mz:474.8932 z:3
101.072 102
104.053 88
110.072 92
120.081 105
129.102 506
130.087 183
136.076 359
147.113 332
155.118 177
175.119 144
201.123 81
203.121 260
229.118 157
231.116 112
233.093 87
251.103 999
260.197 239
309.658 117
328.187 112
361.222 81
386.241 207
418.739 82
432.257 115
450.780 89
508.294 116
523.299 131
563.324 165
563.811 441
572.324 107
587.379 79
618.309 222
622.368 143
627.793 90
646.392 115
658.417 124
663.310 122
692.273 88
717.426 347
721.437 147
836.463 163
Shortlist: {"GDKMEMLPDTTGK": "fairly confident"}
Modified residues: none; Monoisotopic mass: 1421.6531 Da; Intensity explained: 21%; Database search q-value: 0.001; Source protein: Synaptopodin-2 (Synpo2, Q91YE8); Location: 471-483; Order not fixed by the main ion series: G1-M6, P8-G12
Annotation: 104.053 (imm M), 129.102 (y(1)-H2O), 130.087 (y(1)-NH3), 147.113 (y(1)), 309.658 (y(6)++), 618.309 (y(6)), 692.273 (b(6))

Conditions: Sampled organism(s): Mus musculus. Proximal and distal colonic epithelium of healthy wild-type mice were compared using a combined metabolomics, lipidomics and proteomics workflow. Each colon region was sampled from four mice in three biopsies each. The proteomics data are label-free. Digestion enzyme: trypsin. Spectra were recorded on Q Exactive HF-X using HCD fragmentation.